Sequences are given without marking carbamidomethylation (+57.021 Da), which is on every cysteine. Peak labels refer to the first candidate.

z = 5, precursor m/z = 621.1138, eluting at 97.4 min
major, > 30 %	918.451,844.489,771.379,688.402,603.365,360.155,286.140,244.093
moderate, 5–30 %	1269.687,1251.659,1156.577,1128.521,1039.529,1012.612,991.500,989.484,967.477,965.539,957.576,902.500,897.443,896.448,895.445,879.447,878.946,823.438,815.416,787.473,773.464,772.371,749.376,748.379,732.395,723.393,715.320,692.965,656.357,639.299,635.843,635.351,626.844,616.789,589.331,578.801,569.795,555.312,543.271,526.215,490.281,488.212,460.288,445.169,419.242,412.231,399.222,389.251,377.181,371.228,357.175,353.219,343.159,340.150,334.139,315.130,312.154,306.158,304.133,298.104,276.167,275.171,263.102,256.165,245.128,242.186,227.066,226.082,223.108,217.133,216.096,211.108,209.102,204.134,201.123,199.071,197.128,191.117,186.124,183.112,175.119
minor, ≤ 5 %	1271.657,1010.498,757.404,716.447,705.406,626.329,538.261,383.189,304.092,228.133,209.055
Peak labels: [(204.134, "y2 +GK"), (275.171, "y3 +A"), (412.231, "y4 +H"), (543.271, "y5 +M"), (656.357, "y6 +L"), (771.379, "y7 +D"), (918.451, "y8 +F"), (989.484, "y9 +A"), (616.789, "y11^2+ +NE"), (242.186, "b2 +IK"), (732.395, "b6"), (578.801, "b10^2+"), (1269.687, "b11 +L"), (635.351, "b11^2+"), (757.404, "b13^2+ +PF"), (878.946, "b15^2+ +DQ"), (897.443, "b23^3+"), (186.124, "y2-H2O"), (569.795, "b10-H2O^2+"), (1251.659, "b11-H2O"), (626.329, "b11-H2O^2+"), (315.130, "internal NEA"), (334.139, "internal AFD"), (357.175, "internal DQI"), (360.155, "internal PFD"), (488.212, "internal PFDQ"), (879.447, "b15^2+ 13C")]
Peptide: IKVDEFVTHSLPFDQINEAFDLMHAGK
Confidence: secure, 99%
Alternatives: none
Modifications: none
Formula: C141H213N35O42S
Theoretical neutral mass: 3100.5328 Da
Explained intensity: 31%
Backbone bonds with an ion: 15 of 26
Species: Bos taurus
Measured neutral mass: 3100.533 Da
Likely interfering peptide: GDLIGVVEALTR (2+), giving y1 175.119, y2 276.167, b3 286.140, y3 389.251, b4 399.222, y4 460.288, b6 555.312, y5 589.331, y6 688.402, y8 844.489, y9 957.576

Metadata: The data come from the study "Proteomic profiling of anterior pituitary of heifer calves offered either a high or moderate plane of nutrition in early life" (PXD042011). Organism(s): Bos taurus. The protease used was trypsin. Run on Q Exactive HF, fragmented with HCD.